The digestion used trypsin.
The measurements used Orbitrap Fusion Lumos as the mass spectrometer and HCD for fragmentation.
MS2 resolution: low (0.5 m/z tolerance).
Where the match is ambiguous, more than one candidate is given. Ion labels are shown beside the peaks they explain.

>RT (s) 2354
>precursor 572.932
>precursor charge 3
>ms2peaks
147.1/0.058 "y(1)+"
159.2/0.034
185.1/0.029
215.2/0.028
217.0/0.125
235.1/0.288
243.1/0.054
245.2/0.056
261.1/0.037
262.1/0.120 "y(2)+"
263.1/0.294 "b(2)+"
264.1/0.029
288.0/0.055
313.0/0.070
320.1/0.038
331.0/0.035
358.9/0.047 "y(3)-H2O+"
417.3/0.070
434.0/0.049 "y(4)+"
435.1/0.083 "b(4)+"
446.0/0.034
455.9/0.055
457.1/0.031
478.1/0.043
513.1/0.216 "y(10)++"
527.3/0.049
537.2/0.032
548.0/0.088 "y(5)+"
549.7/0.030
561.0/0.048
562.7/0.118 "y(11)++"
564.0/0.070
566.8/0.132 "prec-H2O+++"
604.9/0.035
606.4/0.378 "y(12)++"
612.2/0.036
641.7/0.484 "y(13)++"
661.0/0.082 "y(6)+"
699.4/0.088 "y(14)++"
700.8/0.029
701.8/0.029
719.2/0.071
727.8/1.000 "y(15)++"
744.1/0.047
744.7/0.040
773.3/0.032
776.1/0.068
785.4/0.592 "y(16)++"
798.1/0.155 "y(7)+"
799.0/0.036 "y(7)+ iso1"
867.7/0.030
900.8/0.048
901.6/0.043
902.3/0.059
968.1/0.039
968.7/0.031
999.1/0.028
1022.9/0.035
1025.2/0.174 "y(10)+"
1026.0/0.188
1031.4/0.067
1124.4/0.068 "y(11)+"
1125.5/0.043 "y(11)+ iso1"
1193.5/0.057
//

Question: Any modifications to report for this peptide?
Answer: No modification to report.

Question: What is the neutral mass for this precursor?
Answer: The calculation (m/z − 1.00728) × 3 returns 1715.774 Da.

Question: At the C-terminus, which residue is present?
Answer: Lysine [K].

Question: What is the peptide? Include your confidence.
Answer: FDGDASVGGIHINGDDK - 99%

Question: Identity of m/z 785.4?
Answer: m/z 785.4 is identified as y(16)++, representing the last 16 residues (DGDASVGGIHINGDDK), charge 2+.

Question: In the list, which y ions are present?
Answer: y1, y2, y4, y5, y6, y7, y10, y11, y12, y13, y14, y15 and y16.

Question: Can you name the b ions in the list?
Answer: b2 and b4.